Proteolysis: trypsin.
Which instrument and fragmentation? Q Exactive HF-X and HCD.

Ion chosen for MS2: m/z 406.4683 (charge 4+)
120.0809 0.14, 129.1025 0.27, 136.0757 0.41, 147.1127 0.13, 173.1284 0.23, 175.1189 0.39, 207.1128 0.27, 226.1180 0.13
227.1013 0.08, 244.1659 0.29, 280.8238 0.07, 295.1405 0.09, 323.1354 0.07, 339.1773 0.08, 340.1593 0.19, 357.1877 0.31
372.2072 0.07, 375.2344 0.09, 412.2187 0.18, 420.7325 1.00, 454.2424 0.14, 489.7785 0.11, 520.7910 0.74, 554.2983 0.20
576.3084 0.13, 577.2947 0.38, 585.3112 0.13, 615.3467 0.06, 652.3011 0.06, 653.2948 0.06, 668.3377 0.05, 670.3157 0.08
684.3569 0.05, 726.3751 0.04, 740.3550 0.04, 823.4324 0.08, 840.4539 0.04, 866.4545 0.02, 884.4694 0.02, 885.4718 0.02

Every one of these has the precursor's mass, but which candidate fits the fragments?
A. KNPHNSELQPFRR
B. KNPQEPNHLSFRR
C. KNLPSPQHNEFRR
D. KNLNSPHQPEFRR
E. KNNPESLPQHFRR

E, i.e. KNNPESLPQHFRR. b and y ions with a match: 1 for A, 1 for B, 1 for C, 2 for D and 11 for E.

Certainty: secure, 99%
Matched peaks: 175.12 -> y1, 615.35 -> y4, 372.21 -> y5^2, 840.45 -> y6, 420.73 -> y6^2, 280.82 -> y6^3, 520.79 -> y8^2, 585.31 -> y9^2, 357.19 -> b3, 454.24 -> b4, 670.32 -> b6, 726.38 -> y5-NH3, 823.43 -> y6-NH3, 412.22 -> y6-NH3^2, 576.31 -> y9-H2O^2, 226.12 -> b2-NH3, 339.18 -> b3-H2O, 340.16 -> b3-NH3, 652.30 -> b6-H2O, 653.29 -> b6-NH3, 227.10 -> int PE, 120.08 -> immonium F